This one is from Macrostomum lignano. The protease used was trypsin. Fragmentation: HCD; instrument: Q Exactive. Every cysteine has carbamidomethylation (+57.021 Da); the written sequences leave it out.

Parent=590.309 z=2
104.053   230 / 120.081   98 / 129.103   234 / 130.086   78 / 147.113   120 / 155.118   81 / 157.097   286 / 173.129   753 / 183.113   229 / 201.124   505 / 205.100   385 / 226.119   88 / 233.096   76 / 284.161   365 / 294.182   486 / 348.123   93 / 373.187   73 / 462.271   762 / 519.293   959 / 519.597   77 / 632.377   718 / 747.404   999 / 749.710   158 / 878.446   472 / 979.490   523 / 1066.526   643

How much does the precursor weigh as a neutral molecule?
Taking the proton mass 1.00728 off the m/z and then multiplying by 2 gives 1178.603 Da.

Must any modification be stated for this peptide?
No modification to report.

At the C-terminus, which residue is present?
The residue is lysine (K).

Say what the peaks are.
147.113 -> y(1) | 294.182 -> y(2) | 462.271 -> y(4) | 519.293 -> y(5) | 632.377 -> y(6) | 747.404 -> y(7) | 878.446 -> y(8) | 979.490 -> y(9) | 1066.526 -> y(10) | 201.124 -> b(2) | 129.103 -> y(1)-H2O | 130.086 -> y(1)-NH3 | 183.113 -> b(2)-H2O | 284.161 -> b(3)-H2O | 173.129 -> a(2) | 205.100 -> internal TM-CO | 226.119 -> internal GPA | 233.096 -> internal TM | 348.123 -> internal TMD | 373.187 -> internal GPAF | 104.053 -> immonium M | 120.081 -> immonium F

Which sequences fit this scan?
ISTMDLGPAFK (firm, 99%)

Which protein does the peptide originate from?
EF-hand domain-containing protein (BOX15_Mlig012703g3, A0A267H0I8), residues 67 to 77 (other genes whose proteins hold it: 2).

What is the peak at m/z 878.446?
m/z 878.446 represents y(8), namely the last 8 residues (MDLGPAFK), charge 1+.

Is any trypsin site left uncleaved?
None were missed.

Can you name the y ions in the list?
y1, y2, y4, y5, y6, y7, y8, y9 and y10.